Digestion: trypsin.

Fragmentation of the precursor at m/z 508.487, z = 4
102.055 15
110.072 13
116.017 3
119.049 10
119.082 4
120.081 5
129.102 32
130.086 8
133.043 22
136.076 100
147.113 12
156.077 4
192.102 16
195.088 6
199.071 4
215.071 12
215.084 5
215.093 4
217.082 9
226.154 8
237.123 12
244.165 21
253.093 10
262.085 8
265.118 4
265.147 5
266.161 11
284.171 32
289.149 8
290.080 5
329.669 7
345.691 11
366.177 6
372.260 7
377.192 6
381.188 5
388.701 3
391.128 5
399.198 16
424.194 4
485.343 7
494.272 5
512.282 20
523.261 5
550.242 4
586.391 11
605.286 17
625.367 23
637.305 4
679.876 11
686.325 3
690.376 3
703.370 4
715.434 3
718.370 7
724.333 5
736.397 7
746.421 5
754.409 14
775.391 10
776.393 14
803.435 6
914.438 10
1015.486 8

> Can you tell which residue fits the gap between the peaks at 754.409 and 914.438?
Between the peaks lies a gap of 160.029, matching cysteine (C) with carbamidomethylation, for which the residue mass is 160.031.

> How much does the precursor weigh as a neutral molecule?
Multiplying (m/z − 1.00728) by 4 gives a neutral mass of 2029.919 Da.

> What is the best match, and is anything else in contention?
1. YTGHQVNSETC(cam)ELIDHK, 0.99

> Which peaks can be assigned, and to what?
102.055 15 immonium E
110.072 13 immonium H
116.017 3 ?
119.049 10 ?
119.082 4 ?
120.081 5 ?
129.102 32 y1-H2O
130.086 8 y1-NH3
133.043 22 immonium C(cam)
136.076 100 immonium Y
147.113 12 y1
156.077 4 ?
192.102 16 ?
195.088 6 internal GH
199.071 4 internal SE-H2O
215.071 12 ?
215.084 5 ?
215.093 4 ?
217.082 9 internal SE
226.154 8 ?
237.123 12 a2
244.165 21 ?
253.093 10 internal DH
262.085 8 internal TC(cam)
265.118 4 b2
265.147 5 ?
266.161 11 y2-H2O
284.171 32 y2
289.149 8 ?
290.080 5 internal C(cam)E
329.669 7 ?
345.691 11 ?
366.177 6 internal IDH
372.260 7 ?
377.192 6 ?
381.188 5 y3-H2O
388.701 3 ?
391.128 5 internal ETC(cam)
399.198 16 y3
424.194 4 internal TGHQ
485.343 7 ?
494.272 5 y4-H2O
512.282 20 y4
523.261 5 ?
550.242 4 b10-H2O^2
586.391 11 ?
605.286 17 ?
625.367 23 y5
637.305 4 ?
679.876 11 ?
686.325 3 b6
690.376 3 ?
703.370 4 ?
715.434 3 ?
718.370 7 ?
724.333 5 ?
736.397 7 y6-H2O
746.421 5 ?
754.409 14 y6
775.391 10 ?
776.393 14 ?
803.435 6 ?
914.438 10 y7
1015.486 8 y8
Probably co-isolated: YGRPMLGC(cam)TIKPK (3+), giving y2 244.165, y3 372.260, b3 377.192, y4 485.343, y5 586.391, b5 605.286, b6 718.370, y6 746.421, b7 775.391